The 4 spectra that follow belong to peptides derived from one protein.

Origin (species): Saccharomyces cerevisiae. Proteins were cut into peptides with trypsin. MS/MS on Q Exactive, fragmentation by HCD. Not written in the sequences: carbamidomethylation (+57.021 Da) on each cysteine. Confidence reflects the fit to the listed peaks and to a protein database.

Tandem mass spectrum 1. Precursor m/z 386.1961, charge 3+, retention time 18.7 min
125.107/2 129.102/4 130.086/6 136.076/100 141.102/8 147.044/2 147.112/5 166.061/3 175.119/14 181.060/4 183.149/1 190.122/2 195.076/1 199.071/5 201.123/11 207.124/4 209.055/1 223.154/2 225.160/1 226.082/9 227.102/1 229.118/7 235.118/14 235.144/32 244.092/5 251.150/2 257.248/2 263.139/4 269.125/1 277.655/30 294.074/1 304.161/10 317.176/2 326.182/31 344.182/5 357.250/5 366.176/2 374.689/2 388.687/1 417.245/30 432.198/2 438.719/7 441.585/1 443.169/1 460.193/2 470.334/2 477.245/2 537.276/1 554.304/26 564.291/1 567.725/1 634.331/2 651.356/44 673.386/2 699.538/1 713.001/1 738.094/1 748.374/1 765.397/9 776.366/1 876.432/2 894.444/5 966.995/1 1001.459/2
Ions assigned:
175.119 → y_1
304.161 → y_2
417.245 → y_3
554.304 → y_4
277.655 → y_4++
651.356 → y_5
326.182 → y_5++
765.397 → y_6
894.444 → y_7
263.139 → b_2
537.276 → y_4-NH3
634.331 → y_5-NH3
317.176 → y_5-H2O++
748.374 → y_6-NH3
374.689 → y_6-NH3++
876.432 → y_7-H2O
438.719 → y_7-H2O++
235.144 → a_2
201.123 → int VE-CO
207.124 → int PH-CO
223.154 → int HI-CO
226.082 → int EN-H2O
229.118 → int VE
235.118 → int PH
244.092 → int EN
251.150 → int HI
477.245 → int PHIE
136.076 → imm. Y
Best candidate: YVENPHIER
Estimated probability: 99%

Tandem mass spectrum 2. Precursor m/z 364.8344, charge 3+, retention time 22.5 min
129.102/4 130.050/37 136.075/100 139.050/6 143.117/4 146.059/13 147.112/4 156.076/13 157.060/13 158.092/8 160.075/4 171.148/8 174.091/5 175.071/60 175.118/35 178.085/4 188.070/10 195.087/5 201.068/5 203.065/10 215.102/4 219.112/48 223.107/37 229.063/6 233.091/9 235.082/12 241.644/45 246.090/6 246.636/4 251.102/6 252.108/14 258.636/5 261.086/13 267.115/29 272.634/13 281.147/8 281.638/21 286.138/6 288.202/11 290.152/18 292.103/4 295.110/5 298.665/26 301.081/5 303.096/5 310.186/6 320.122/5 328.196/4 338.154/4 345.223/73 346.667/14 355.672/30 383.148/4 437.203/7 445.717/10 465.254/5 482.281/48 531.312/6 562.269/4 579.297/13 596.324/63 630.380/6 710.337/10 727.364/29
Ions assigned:
175.118 → y_1
288.202 → y_2
345.223 → y_3
482.281 → y_4
241.644 → y_4++
596.324 → y_5
298.665 → y_5++
727.364 → y_6
445.717 → y_7++
203.065 → b_2
158.092 → y_1-NH3
328.196 → y_3-NH3
465.254 → y_4-NH3
579.297 → y_5-NH3
290.152 → y_5-NH3++
710.337 → y_6-NH3
355.672 → y_6-NH3++
437.203 → y_7-NH3++
175.071 → a_2
195.087 → int HG
223.107 → int SY-CO
233.091 → int SY-H2O
246.090 → int MN
251.102 → int SY
252.108 → int NH
267.115 → int YM-CO
295.110 → int YM
383.148 → int MNH
136.075 → imm. Y
Best candidate: DSYMNHGLR
Estimated probability: 99%

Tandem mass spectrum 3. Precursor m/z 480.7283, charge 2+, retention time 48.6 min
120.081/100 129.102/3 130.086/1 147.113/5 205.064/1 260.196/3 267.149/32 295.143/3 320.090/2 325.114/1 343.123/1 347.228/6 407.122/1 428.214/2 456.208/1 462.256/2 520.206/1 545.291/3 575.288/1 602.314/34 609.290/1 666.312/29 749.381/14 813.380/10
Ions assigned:
147.113 → y_1
260.196 → y_2
347.228 → y_3
462.256 → y_4
609.290 → y_5
666.312 → y_6
813.380 → y_7
295.143 → b_2
129.102 → y_1-H2O
130.086 → y_1-NH3
545.291 → y_5-CH4SO
602.314 → y_6-CH4SO
749.381 → y_7-CH4SO
267.149 → a_2
205.064 → int GM[Oxidation]
320.090 → int GM[Oxidation]D
407.122 → int GM[Oxidation]DS
120.081 → imm. F
Best candidate: FFGM[Oxidation]DSLK
Estimated probability: 99%

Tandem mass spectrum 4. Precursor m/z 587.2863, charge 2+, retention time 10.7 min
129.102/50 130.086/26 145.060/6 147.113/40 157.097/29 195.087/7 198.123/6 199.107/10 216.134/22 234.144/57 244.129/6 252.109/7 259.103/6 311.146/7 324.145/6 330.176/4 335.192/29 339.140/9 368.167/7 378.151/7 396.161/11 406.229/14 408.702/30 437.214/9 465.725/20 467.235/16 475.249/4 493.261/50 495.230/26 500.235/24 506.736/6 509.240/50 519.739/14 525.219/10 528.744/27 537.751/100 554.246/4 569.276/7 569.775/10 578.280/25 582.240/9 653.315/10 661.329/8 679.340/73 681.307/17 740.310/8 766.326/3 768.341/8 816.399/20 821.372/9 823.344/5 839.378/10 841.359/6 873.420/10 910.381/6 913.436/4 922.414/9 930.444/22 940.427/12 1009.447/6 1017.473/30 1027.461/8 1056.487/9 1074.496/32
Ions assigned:
147.113 → y_1
234.144 → y_2
335.192 → y_3
406.229 → y_4
493.261 → y_5
679.340 → y_6
816.399 → y_7
408.702 → y_7++
873.420 → y_8
437.214 → y_8++
930.444 → y_9
465.725 → y_9++
1017.473 → y_10
509.240 → y_10++
1074.496 → y_11
537.751 → y_11++
157.097 → b_2
244.129 → b_3
495.230 → b_6
681.307 → b_7
768.341 → b_8
839.378 → b_9
940.427 → b_10
1027.461 → b_11
130.086 → y_1-NH3
475.249 → y_5-H2O
661.329 → y_6-H2O
500.235 → y_10-H2O++
1056.487 → y_11-H2O
528.744 → y_11-H2O++
821.372 → b_9-H2O
922.414 → b_10-H2O
1009.447 → b_11-H2O
129.102 → a_2
216.134 → a_3
467.235 → a_6
653.315 → a_7
578.280 → precursor-H2O++
145.060 → int GS
195.087 → int GH
252.109 → int GGH
259.103 → int GSGG
324.145 → int HW
339.140 → int SGGH
Best candidate: VGSGGHWSATSK
Estimated probability: 99%

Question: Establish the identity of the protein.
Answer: Phosphatidylethanolamine N-methyltransferase (CHO2, P05374).

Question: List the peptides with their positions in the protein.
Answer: YVENPHIER (309-317), VGSGGHWSATSK (708-719), DSYMNHGLR (720-728), FFGMDSLK (821-828).

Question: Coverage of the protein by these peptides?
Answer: 38 out of 869 residues (4%).